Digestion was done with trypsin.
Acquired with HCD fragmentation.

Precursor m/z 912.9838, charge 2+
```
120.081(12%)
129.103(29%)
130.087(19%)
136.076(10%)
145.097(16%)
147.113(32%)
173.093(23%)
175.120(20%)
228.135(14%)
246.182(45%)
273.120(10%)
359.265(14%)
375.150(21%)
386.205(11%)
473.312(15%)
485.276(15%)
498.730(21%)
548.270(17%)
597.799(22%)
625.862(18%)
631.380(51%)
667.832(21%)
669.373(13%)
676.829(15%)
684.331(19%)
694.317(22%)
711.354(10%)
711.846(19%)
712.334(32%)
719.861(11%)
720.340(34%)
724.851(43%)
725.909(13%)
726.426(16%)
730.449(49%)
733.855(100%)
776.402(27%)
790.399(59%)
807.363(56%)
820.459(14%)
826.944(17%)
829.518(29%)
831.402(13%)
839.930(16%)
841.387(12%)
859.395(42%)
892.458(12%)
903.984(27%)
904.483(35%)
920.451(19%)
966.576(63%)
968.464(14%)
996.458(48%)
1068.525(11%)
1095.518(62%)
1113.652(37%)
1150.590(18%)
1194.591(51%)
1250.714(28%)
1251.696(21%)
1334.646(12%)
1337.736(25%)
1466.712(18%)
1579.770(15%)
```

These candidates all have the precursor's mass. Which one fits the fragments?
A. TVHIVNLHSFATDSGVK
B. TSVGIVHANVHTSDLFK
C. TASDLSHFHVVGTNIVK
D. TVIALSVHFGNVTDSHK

Candidate C. Matched fragment ions of the b and y series: 5 for A, 2 for B, 31 for C and 2 for D.

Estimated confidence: confident, 99%
Labelled peaks:
* 120.081 = imm F
* 129.103 = y1-H2O+
* 130.087 = y1-NH3+
* 145.097 = a2+
* 147.113 = y1+
* 173.093 = b2+
* 228.135 = NI internal
* 246.182 = y2+
* 273.120 = GTN internal
* 359.265 = y3+
* 375.150 = b4+
* 386.205 = GTNI internal
* 473.312 = y4+
* 498.730 = b9++
* 548.270 = b10++
* 597.799 = b11++
* 625.862 = y11++
* 631.380 = y6+
* 667.832 = b13-H2O++
* 669.373 = y12++
* 676.829 = b13++
* 684.331 = a7+
* 694.317 = b7-H2O+
* 712.334 = b7+
* 724.851 = b14-H2O++
* 725.909 = y13++
* 730.449 = y7+
* 733.855 = b14++
* 790.399 = b15++
* 826.944 = y15++
* 829.518 = y8+
* 831.402 = a8+
* 839.930 = b16++
* 841.387 = b8-H2O+
* 859.395 = b8+
* 903.984 = precursor-H2O++
* 904.483 = precursor-NH3++
* 966.576 = y9+
* 968.464 = a9+
* 996.458 = b9+
* 1095.518 = b10+
* 1113.652 = y10+
* 1194.591 = b11+
* 1250.714 = y11+
* 1334.646 = b13-H2O+
* 1337.736 = y12+
* 1466.712 = b14+
* 1579.770 = b15+